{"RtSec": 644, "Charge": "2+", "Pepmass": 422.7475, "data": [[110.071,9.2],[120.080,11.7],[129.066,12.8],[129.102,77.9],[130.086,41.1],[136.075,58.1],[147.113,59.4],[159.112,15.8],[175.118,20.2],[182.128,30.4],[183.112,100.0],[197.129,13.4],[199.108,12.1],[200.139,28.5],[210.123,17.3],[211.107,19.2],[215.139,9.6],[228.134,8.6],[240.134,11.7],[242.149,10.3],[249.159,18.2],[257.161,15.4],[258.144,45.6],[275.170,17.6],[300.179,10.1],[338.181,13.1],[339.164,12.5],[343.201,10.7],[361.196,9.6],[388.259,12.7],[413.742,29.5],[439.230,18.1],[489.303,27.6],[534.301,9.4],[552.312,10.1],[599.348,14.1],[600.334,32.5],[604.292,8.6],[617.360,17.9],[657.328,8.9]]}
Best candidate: QVQTLQK
Probability correct: 99%
Formula: C36H65N11O12; Theoretical neutral mass: 843.4814 Da; Precursor neutral mass: 843.480 Da
Fragment ions:
129.102	y1-H2O+
130.086	y1-NH3+
147.113	y1+
197.129	int(TL-H2O)
200.139	a2+
210.123	b2-H2O+
211.107	b2-NH3+
215.139	int(TL)
228.134	b2+
242.149	int(LQ)
257.161	y2-H2O+
258.144	y2-NH3+
275.170	y2+
300.179	y5-H2O++
338.181	b3-H2O+
339.164	b3-NH3+
388.259	y3+
413.742	p-H2O++
439.230	b4-H2O+
489.303	y4+
552.312	b5-H2O+
599.348	y5-H2O+
600.334	y5-NH3+
617.360	y5+

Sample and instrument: Cleaved with trypsin. Instrument used: Q Exactive. Fragmentation used: HCD.